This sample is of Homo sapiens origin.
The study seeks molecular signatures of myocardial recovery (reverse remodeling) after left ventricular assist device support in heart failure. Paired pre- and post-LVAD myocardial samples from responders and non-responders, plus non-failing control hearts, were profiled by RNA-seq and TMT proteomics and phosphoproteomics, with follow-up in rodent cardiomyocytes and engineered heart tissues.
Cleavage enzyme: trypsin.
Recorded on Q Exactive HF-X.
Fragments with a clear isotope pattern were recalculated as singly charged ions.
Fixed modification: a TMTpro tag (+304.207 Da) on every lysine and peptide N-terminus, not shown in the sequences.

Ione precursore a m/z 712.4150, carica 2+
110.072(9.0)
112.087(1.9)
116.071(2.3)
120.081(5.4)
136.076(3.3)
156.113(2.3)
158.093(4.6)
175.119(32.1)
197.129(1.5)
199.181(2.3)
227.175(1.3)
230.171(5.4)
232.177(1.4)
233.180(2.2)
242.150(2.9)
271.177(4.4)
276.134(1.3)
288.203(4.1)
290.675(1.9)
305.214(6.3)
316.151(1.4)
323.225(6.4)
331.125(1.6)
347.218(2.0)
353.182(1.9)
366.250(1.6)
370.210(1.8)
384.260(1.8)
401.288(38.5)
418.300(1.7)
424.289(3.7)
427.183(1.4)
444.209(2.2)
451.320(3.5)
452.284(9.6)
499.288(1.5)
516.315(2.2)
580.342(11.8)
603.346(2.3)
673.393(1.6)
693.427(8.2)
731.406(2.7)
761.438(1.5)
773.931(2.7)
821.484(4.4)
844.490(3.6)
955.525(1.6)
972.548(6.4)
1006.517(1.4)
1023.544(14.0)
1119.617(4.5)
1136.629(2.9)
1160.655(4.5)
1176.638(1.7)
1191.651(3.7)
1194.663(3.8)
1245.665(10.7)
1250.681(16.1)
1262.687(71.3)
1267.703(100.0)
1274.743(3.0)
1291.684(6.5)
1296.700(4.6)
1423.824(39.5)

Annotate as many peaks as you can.
y1 +R 175.119; y2 +L 288.203; y3 +L 401.288; y4 +D 516.315; y5 +S 603.346; y6 +Q 731.406; y7 +L 844.490; y8 +Q 972.548; b1 +F 452.284; b2 +Q 580.342; b3 +L 693.427; b4 +Q 821.484; b6 +SD 1023.544; b7 +L 1136.629; y1-NH3 158.093; y2-NH3 271.177; y3-NH3 384.260; y4-NH3 499.288; y8-NH3 955.525; b6-NH3 1006.517; a1 424.289; precursor 1423.824; SDL internal 316.151; QSD internal 331.125; QLQ internal 370.210; LQSD internal 444.209; R-NH3 immonium 112.087; F immonium 120.081; whole tag 305.214

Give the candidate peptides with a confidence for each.
FQLQSDLLR (high, 99%)